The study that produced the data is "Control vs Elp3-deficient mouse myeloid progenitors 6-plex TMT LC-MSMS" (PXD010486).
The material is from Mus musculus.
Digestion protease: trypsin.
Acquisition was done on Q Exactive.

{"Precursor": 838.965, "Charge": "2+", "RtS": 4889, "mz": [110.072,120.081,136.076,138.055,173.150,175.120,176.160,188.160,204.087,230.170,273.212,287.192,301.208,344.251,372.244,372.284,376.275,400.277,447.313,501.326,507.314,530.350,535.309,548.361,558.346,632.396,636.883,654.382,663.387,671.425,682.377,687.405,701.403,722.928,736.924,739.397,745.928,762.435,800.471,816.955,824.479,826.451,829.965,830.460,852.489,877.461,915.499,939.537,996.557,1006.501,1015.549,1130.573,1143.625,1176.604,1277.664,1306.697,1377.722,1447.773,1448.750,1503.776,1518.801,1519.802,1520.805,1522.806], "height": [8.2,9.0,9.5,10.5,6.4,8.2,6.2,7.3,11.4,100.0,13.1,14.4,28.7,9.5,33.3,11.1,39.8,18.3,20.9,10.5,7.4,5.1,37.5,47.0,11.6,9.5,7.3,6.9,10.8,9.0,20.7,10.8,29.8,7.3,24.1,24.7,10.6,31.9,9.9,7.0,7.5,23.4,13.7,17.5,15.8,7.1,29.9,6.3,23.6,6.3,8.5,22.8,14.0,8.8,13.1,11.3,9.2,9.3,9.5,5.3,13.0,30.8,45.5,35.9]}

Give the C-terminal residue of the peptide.
It is tryptophan (W).

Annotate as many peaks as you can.
762.44 = y4; 877.46 = y5 +D; 1006.50 = y6 +E; 1176.60 = y8 +GI; 1277.66 = y9 +T; 287.19 = b1 +(tmt)-G; 400.28 = b2 +I; 501.33 = b3 +T; 558.35 = b4 +G; 671.43 = b5 +I; 800.47 = b6 +E; 915.50 = b7 +D; 636.88 = b8²⁺ +K(tmt); 701.40 = b9²⁺ +E; 736.92 = b10²⁺ +A; 372.28 = a2; 530.35 = a4; 829.97 = prec-H2O²⁺; 830.46 = prec-NH3²⁺; 230.17 = intact tag

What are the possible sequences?
(tmt)-GITGIEDK(tmt)EAW (confident, 99%)

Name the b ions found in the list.
b1, b2, b3, b4, b5, b6, b7, b8, b9 and b10.

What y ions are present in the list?
y4, y5, y6, y8 and y9.

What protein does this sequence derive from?
Transketolase (Tkt, P40142), residues 247 to 257.